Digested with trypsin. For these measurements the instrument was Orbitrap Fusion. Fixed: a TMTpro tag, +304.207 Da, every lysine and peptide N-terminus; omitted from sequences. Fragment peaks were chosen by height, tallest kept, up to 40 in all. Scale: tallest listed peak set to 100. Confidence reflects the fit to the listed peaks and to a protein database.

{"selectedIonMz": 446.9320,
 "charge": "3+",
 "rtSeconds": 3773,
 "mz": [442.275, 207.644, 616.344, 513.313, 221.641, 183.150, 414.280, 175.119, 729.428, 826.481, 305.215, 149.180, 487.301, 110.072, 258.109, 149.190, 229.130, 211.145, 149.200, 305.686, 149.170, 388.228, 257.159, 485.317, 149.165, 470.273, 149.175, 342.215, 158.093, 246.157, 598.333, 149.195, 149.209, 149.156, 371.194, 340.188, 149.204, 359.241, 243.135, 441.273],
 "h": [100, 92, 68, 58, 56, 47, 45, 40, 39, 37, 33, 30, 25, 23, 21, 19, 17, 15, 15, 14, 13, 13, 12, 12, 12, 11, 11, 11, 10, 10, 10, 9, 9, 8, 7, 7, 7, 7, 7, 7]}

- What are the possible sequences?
  #1 HAPIEQLAR [99%]

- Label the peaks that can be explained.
  442.28 b1 | 616.34 y5 | 513.31 b2 | 221.64 b1(2+) | 183.15 internal-PI-CO | 414.28 a1 | 175.12 y1 | 729.43 y6 | 826.48 y7 | 305.22 whole tag | 487.30 y4 | 110.07 H immonium | 258.11 internal-EQ | 229.13 y2-NH3 | 211.15 internal-PI | 305.69 b3(2+) | 257.16 b2(2+) | 485.32 a2 | 470.27 y4-NH3 | 342.22 y3-NH3 | 158.09 y1-NH3 | 246.16 y2 | 598.33 y5-H2O | 371.19 internal-IEQ | 340.19 internal-PIE | 359.24 y3 | 243.14 internal-IE

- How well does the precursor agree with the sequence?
  Expected m/z 446.9320; deviation +0.1 ppm.